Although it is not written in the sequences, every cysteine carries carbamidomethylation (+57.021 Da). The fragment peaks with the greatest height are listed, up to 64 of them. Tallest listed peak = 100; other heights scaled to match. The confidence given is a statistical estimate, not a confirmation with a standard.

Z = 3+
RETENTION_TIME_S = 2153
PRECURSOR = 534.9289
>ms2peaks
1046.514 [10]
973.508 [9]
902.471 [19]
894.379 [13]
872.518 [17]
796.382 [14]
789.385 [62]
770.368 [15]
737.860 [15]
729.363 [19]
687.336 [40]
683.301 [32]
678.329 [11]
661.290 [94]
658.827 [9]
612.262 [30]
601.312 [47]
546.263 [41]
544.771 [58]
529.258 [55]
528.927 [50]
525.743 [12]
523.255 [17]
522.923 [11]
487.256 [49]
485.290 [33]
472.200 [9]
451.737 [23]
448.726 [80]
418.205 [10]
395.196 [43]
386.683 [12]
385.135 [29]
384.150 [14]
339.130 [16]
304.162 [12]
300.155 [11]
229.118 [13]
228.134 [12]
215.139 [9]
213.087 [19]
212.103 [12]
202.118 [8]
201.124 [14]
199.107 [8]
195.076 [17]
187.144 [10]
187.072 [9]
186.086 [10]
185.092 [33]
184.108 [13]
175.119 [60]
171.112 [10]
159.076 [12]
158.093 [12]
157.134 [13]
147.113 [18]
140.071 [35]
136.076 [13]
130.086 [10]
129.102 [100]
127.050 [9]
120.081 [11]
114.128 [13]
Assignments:
  175.12 y1
  304.16 y2
  418.21 y3
  546.26 y4
  661.29 y5
  789.39 y6
  395.20 y6(2+)
  902.47 y7
  451.74 y7(2+)
  973.51 y8
  487.26 y8(2+)
  544.77 y9(2+)
  601.31 y10(2+)
  658.83 y11(2+)
  687.34 y12(2+)
  737.86 y13(2+)
  529.26 b10(2+)
  158.09 y1-17
  386.68 y6-17(2+)
  678.33 y12-18(2+)
  212.10 b2-18
  213.09 b2-17
  384.15 b4-18
  385.14 b4-17
  612.26 b6-18
  683.30 b7-18
  796.38 b8-18
  202.12 a2
  528.93 p-18(3+)
  159.08 int. TG
  187.07 int. DA
  201.12 int. DL-28
  229.12 int. DL
  300.16 int. LDA
Top candidate: QTGDLDALKDQNER (0.99)
Modified residues: none
Formula: C64H107N21O27
Calculated mass: 1601.7645 Da
Explained intensity: 61%
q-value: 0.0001
From protein: Ankyrin repeat protein 3 (GL50803_0061564, A0A644EY11)
Protein's organism: Giardia intestinalis
Observed mass: 1601.765 Da

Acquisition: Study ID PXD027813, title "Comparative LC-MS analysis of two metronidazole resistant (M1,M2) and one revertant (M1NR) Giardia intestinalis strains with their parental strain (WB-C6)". The sample derives from Giardia lamblia ATCC 50803. Enzyme used for proteolysis: trypsin. The instrument in this experiment was Q Exactive Plus; ions were fragmented by HCD.